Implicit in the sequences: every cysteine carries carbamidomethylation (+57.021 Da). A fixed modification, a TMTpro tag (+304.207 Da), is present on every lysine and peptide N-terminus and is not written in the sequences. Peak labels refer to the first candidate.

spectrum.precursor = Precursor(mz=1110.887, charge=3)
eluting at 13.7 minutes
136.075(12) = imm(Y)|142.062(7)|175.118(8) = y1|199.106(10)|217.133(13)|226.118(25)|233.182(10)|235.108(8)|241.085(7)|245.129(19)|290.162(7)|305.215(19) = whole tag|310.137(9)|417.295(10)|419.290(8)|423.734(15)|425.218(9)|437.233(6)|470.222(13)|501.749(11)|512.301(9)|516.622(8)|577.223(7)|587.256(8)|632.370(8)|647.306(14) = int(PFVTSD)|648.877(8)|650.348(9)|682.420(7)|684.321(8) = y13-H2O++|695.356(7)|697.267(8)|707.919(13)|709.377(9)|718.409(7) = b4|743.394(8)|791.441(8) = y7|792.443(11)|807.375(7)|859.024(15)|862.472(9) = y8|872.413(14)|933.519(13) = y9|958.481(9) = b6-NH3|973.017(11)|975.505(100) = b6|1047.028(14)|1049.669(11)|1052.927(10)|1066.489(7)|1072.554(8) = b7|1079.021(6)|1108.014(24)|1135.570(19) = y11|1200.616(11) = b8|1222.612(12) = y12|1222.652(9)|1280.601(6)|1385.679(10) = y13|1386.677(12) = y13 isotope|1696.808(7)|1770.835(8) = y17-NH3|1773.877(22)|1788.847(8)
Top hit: LDGQQEPQPFVTSDVYSSDAAFGGILER
Conf.: probable, 90%
Molecular formula: C141[13C]7H225N35[15N]2O50
Monoisotopic mass: 3329.6377 Da
Source protein: Myogenesis-regulating glycosidase (MYORG, Q6NSJ0)
Taxon: Homo sapiens
Measured neutral mass: 3329.639 Da
Order not fixed by the main ion series: L1-Q4, Q5-E6, P9-V15, S18-D19, F22-E27

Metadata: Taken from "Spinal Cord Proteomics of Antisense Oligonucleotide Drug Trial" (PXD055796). Biological source: Homo sapiens. Digestion protease: trypsin. Measured on Orbitrap Astral (HCD).